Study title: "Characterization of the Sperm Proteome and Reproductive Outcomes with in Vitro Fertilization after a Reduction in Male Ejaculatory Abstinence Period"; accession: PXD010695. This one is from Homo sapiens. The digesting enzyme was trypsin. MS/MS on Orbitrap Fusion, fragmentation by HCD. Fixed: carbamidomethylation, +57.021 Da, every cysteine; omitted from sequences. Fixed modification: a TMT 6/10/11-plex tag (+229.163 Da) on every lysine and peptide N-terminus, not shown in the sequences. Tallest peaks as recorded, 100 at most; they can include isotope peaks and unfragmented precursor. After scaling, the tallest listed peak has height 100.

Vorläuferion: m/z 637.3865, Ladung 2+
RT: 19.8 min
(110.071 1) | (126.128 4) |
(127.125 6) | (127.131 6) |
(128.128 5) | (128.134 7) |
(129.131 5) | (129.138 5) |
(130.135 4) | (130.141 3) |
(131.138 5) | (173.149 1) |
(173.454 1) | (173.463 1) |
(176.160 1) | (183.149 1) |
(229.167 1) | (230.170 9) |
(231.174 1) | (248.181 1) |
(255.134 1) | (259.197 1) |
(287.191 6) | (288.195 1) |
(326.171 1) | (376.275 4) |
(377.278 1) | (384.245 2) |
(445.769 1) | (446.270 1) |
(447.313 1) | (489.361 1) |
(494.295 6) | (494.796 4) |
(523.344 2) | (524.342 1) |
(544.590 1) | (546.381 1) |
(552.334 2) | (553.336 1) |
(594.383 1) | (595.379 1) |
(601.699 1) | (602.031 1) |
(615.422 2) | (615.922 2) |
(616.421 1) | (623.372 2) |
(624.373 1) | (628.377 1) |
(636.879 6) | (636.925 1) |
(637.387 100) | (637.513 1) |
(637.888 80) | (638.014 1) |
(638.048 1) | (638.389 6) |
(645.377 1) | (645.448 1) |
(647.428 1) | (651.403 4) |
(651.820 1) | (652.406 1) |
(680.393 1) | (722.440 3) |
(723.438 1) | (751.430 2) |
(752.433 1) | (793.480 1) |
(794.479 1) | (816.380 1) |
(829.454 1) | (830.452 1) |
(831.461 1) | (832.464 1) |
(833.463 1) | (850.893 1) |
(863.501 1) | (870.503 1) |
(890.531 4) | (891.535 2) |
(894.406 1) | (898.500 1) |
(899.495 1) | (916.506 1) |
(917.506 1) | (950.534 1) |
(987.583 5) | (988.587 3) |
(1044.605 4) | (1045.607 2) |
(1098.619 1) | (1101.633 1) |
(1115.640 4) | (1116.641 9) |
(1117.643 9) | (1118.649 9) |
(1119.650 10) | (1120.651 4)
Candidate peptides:
#1 GPPAAGAFK (confidence 0.99)
Modifications: only the fixed ones | Calculated monoisotopic mass: 1272.7596 Da | Intensity explained: 78% | Taxon: Homo sapiens | Observed mass: 1272.758 Da
Fragment annotation:
126.128 reporter
127.125 reporter
127.131 reporter
128.128 reporter
128.134 reporter
129.131 reporter
129.138 reporter
130.135 reporter
130.141 reporter
131.138 reporter
230.170 cleaved tag
231.174 cleaved tag iso1
259.197 a1
287.191 b1
288.195 b1 iso1
376.275 y1
377.278 y1 iso1
384.245 b2
445.769 y7²⁺
446.270 y7²⁺ iso1
494.295 y8²⁺
494.796 y8²⁺ iso1
523.344 y2
524.342 a4
552.334 b4
553.336 b4 iso1
594.383 y3
595.379 a5
623.372 b5
624.373 b5 iso1
628.377 parent-H2O²⁺
637.387 parent²⁺
637.888 parent²⁺ iso1
638.389 parent²⁺ iso2
651.403 y4
652.406 y4 iso1
680.393 b6
722.440 y5
723.438 a7
751.430 b7
752.433 b7 iso1
793.480 y6
794.479 y6 iso1
870.503 a8
890.531 y7
891.535 y7 iso1
898.500 b8
987.583 y8
988.587 y8 iso1